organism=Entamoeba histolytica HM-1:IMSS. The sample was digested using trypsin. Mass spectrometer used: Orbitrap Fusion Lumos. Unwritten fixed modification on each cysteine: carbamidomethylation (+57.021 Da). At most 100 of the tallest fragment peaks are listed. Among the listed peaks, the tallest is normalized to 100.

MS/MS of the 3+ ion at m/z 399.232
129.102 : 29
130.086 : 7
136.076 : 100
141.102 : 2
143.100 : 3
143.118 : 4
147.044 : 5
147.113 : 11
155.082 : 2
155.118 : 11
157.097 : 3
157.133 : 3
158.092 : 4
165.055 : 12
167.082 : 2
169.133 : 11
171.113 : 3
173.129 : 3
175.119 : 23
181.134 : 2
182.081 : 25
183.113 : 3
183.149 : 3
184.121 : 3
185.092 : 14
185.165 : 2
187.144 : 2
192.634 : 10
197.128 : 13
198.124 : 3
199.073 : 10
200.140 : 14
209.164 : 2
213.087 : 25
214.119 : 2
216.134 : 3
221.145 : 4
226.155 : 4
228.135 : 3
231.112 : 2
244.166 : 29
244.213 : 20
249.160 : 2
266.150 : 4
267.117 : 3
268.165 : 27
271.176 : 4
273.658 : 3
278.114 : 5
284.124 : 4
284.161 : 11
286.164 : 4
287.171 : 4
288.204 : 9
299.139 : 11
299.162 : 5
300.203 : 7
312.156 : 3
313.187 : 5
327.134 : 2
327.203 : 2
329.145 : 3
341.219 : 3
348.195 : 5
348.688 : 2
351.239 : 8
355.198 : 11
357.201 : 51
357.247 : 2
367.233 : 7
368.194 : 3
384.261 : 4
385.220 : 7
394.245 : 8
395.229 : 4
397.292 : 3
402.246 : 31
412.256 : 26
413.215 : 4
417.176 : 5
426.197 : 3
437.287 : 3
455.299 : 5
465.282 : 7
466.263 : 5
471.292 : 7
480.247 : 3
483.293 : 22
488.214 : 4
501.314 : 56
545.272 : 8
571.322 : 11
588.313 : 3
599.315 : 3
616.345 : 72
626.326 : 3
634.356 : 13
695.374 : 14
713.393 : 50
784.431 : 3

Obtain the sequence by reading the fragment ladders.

A precursor at m/z 399.232 with charge 3+ means a neutral mass of 1194.674 Da.

From a start of water plus a proton (19.018), the y ions read from the C-terminal end:
y1 175.119: +156.101 = R
y2 288.204: +113.085 = L/I
y3 402.246: +114.042 = N
y4 501.314: +99.068 = V
y5 616.345: +115.031 = D
y6 713.393: +97.048 = P
y7 784.431: +71.038 = A
What remains between the final y ion and the whole peptide (MH+)? 411.25 = unidentified residues

b ions: N-terminus first, starting mass one proton (1.007):
b2 216.134: +215.127 = tentatively K + S, order unknown
b3 313.187: +97.053 = P
b4 412.256: +99.069 = V
b5 483.293: +71.037 = A
b7 695.374: +212.081 = tentatively D + P, order unknown

Together the steps give <gap 215.127>PVAPDVNLR, with each open stretch written as its mass. I and L are not distinguished.

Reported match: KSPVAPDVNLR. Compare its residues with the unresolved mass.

KS weighs 215.127, for the gap of 215.127.
The whole peptide comes to 1194.672 Da, against 1194.674 measured.

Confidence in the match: near certain, 99%
Assignments:
143.118: internal VA-CO
157.097: b3^2+
158.092: y1-NH3
167.082: internal SP-H2O
169.133: internal PV-CO
171.113: internal VA
175.119: y1
185.092: internal SP
197.128: internal PV
198.124: b2-H2O
200.140: internal NL-CO
213.087: internal PD
214.119: internal VN
216.134: b2
228.135: internal NL
266.150: internal SPV-H2O
268.165: internal PVA
271.176: y2-NH3
284.124: internal APD
284.161: internal SPV
288.204: y2
312.156: internal PDV
313.187: b3
327.203: internal VNL
329.145: internal DVN
348.688: y6-NH3^2+
355.198: internal SPVA
357.201: y6^2+
384.261: a4
385.220: y3-NH3
394.245: b4-H2O
395.229: b4-NH3
402.246: y3
412.256: b4
426.197: internal PDVN
455.299: a5
465.282: b5-H2O
466.263: b5-NH3
480.247: internal PVAPD
483.293: b5
501.314: y4
599.315: y5-NH3
616.345: y5
695.374: b7
713.393: y6
784.431: y7